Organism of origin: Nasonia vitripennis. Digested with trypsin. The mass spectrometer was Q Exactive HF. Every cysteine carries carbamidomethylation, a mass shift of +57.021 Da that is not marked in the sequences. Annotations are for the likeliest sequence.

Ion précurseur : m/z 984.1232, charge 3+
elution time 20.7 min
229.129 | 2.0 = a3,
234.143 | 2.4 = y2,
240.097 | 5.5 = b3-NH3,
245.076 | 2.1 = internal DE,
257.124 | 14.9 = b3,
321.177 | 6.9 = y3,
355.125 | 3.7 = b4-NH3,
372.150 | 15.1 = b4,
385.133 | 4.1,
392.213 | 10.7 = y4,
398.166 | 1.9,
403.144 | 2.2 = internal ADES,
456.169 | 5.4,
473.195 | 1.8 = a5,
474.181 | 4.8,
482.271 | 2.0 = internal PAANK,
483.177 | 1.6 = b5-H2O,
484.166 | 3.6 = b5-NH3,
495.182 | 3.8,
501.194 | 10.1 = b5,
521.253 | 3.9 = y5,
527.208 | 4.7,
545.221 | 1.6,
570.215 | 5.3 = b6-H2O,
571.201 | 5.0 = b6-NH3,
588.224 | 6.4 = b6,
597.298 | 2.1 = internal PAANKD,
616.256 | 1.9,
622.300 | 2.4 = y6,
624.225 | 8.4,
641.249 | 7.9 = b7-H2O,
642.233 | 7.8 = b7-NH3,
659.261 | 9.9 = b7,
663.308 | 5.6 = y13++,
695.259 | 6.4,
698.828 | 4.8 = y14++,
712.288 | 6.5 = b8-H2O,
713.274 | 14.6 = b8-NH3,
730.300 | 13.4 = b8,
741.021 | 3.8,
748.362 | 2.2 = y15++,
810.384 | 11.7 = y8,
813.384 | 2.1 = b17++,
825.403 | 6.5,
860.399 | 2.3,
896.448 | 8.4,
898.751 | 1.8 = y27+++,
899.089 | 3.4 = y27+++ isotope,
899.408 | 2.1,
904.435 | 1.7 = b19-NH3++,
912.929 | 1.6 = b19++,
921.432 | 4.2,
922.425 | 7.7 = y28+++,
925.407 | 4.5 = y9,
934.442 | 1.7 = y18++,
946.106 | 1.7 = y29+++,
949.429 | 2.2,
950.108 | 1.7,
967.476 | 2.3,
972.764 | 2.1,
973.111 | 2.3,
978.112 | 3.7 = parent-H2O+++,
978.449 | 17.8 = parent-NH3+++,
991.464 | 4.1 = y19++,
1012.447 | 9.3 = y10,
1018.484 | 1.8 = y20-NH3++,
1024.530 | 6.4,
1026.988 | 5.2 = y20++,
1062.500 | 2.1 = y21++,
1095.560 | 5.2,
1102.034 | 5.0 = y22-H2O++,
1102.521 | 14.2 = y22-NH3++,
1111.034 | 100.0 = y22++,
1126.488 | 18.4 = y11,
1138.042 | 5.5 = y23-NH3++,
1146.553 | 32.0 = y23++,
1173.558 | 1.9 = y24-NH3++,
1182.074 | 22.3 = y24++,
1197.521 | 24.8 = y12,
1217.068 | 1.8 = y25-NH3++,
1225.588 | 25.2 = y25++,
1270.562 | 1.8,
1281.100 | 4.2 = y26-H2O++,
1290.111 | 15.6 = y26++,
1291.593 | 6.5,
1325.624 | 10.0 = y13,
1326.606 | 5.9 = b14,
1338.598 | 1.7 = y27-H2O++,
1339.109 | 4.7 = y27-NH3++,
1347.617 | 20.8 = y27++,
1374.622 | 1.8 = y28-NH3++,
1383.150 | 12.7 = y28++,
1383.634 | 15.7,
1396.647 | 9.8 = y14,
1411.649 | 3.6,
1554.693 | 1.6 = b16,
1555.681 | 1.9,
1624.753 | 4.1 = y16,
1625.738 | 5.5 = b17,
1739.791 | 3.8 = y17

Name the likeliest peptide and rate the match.
NAADESAAPAANKDEVAKANSDSTTEASSK
Confidence in the match: firm, 99%
Runners-up: -